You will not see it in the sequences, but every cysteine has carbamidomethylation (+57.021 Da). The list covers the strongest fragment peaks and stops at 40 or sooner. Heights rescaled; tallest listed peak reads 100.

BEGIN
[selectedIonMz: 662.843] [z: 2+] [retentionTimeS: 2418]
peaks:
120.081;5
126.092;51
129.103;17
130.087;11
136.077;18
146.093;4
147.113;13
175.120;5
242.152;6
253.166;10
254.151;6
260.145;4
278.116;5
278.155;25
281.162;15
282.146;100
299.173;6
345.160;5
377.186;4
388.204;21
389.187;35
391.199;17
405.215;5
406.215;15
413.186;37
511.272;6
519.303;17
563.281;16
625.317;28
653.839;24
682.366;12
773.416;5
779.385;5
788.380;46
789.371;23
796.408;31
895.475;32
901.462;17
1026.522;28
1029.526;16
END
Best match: (+42.01)-QKMVNYIQMK (99%)
PTMs: acetylation on the N-terminus
Chemical formula: C58H97N15O16S2
Share of listed intensity explained: 86%
Backbone bonds with an ion: 8 of 9
From protein: Twinfilin-2 (TWF2, Q6IBS0)
Location: 195-204
Species: Homo sapiens
Measured neutral mass: 1323.671 Da
Fragment annotation:
129.103  y1-H2O
130.087  y1-NH3
136.077  imm Y
147.113  y1
242.152  internal IQ
260.145  y2-H2O
278.116  internal NY
278.155  y2
281.162  b2-H2O
282.146  b2-NH3
299.173  b2
345.160  internal MVN
377.186  internal VNY
388.204  y3-H2O
389.187  y3-NH3
391.199  internal NYI
405.215  internal YIQ
406.215  y3
413.186  b3-NH3
511.272  b4-H2O
519.303  y4
625.317  b5-H2O
653.839  p-H2O++
682.366  y5
779.385  y6-NH3
788.380  b6-H2O
789.371  b6-NH3
796.408  y6
895.475  y7
901.462  b7-H2O
1026.522  y8
1029.526  b8-H2O

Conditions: The sample was prepared from Homo sapiens. Peptides were generated by digestion with trypsin. Frag. method: HCD.